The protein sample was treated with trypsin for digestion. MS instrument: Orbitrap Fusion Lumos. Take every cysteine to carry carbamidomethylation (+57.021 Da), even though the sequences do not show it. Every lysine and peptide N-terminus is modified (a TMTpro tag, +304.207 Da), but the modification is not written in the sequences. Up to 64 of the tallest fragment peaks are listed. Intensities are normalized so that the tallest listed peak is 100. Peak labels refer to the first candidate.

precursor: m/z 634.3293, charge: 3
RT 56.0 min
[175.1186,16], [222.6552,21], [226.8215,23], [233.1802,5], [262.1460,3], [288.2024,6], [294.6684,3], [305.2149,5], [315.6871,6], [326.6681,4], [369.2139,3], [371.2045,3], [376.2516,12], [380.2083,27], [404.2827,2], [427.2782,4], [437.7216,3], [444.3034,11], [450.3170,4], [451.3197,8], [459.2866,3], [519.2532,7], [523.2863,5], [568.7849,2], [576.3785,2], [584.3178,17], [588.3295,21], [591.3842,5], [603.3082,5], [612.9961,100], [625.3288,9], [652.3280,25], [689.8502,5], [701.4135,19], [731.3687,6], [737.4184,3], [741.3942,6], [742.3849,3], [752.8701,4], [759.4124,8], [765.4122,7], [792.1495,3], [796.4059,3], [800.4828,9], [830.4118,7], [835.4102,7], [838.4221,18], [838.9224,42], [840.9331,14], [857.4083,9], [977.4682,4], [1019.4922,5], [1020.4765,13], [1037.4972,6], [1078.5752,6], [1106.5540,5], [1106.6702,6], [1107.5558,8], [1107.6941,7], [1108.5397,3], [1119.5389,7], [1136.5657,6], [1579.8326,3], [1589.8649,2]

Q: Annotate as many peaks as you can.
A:
ion	m/z
y1 +R	175.1186
y3 +LR	444.3034
y3 2+	222.6552
y5 2+ +AD	315.6871
y6 +E	759.4124
y6 2+	380.2083
y7 2+ +D	437.7216
y8 +Y	1037.4972
y8 2+	519.2532
y9 +V	1136.5657
y9 2+	568.7849
y10 2+ +I	625.3288
y11 2+ +E	689.8502
b1 +A	376.2516
b2 +M(+15.99)	523.2863
b3 +E	652.3280
b4 +I	765.4122
y3-NH3	427.2782
y6-H2O	741.3942
y6-NH3	742.3849
y6-H2O 2+	371.2045
y7-NH3	857.4083
y8-H2O	1019.4922
y8-NH3	1020.4765
y9-NH3	1119.5389
b2-CH4SO	459.2866
b3-CH4SO	588.3295
b4-CH4SO	701.4135
b5-CH4SO	800.4828
b7-CH4SO	1078.5752
a4	737.4184
prec-CH4SO 3+	612.9961
cleaved tag	305.2149

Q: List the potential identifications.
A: AM(+15.99)EIVYDEADLRR
Confidence: 99%
Also possible: none close

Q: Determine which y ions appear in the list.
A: y1, y3, y5, y6, y7, y8, y9, y10 and y11.

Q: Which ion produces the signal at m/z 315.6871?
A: The peak at m/z 315.6871 belongs to y5 2+, i.e. the last 5 residues (ADLRR), charge 2+.

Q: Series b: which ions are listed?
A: b1, b2, b3 and b4.